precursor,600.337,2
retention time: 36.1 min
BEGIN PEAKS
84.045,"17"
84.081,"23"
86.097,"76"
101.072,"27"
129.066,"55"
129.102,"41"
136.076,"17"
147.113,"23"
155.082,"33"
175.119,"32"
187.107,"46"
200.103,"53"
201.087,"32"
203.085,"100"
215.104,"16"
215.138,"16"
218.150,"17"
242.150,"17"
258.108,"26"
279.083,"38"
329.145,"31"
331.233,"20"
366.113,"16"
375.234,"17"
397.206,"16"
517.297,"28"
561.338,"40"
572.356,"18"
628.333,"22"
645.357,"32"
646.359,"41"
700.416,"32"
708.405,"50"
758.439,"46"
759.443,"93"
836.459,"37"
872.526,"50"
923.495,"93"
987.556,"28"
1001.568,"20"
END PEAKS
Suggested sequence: AGAELLQADLAK
Match confidence: 99%
Alternative assignments: none
Mods: none | Chemical formula: C52H90N14O18 | Intensity explained: 37% | Bond coverage: 9 of 11 | Observed mass: 1198.659 Da | Stretches of unproven order: A1-G2, A8-D9
Fragment annotation: 147.113 y1 +K, 218.150 y2 +A, 331.233 y3 +L, 517.297 y5 +AD, 645.357 y6 +Q, 758.439 y7 +L, 129.066 b2 +AG, 200.103 b3 +A, 329.145 b4 +E, 129.102 y1-H2O, 628.333 y6-NH3, 101.072 a2, 258.108 internal GAE, 84.045 immonium E-H2O, 84.081 immonium K-NH3, 86.097 immonium L/I

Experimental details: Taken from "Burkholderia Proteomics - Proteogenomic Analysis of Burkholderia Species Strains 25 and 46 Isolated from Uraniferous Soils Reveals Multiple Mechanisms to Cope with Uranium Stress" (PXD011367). The analysed material came from Burkholderia sp. H5.7(2011). Experimental condition: strain: SRS-46; genome: SAMN08567954; material: cells; treatment: uranyl nitrate; dose: 1000 µM uranium; time: 1 day; medium: 4 M medium with 0.04% yeast extract. The protease here was trypsin. Acquired on Q Exactive.